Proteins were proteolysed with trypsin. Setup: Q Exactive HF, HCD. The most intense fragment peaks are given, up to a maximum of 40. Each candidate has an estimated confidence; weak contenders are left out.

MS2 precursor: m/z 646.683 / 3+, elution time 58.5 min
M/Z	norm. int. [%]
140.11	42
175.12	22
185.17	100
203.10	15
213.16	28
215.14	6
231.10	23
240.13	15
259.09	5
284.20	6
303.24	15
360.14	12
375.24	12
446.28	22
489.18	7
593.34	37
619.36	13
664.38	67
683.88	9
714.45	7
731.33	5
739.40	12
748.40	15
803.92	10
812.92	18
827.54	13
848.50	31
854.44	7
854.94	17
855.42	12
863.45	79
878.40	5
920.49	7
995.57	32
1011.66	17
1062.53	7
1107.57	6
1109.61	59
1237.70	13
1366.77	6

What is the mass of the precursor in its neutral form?
1937.027 Da; that is (m/z − 1.00728) times 3.

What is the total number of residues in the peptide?
The peptide has 16 residues.

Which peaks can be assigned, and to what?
{"175.12": "y(1)", "185.17": "a(2)", "203.10": "internal-TE-CO", "213.16": "b(2)", "215.14": "internal-IT", "231.10": "internal-TE", "259.09": "internal-EE", "360.14": "internal-TEE", "375.24": "y(3)", "446.28": "y(4)", "489.18": "internal-TEEE", "593.34": "y(5)", "619.36": "y(10) 2+", "664.38": "y(6)", "683.88": "y(11) 2+", "739.40": "y(12)-H2O 2+", "748.40": "y(12) 2+", "803.92": "y(13)-H2O 2+", "812.92": "y(13) 2+", "848.50": "y(7)", "854.44": "y(14)-H2O 2+", "854.94": "y(14)-NH3 2+", "863.45": "y(14) 2+", "995.57": "y(8)", "1109.61": "y(9)", "1237.70": "y(10)"}

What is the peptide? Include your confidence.
VITEEEKNFK[Propionyl]AFASLR (probable)

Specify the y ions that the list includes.
y1, y3, y4, y5, y6, y7, y8, y9, y10, y11, y12, y13 and y14.

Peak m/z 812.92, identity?
The peak at m/z 812.92 belongs to y(13) 2+, i.e. the last 13 residues (EEEKNFKAFASLR), charge 2+.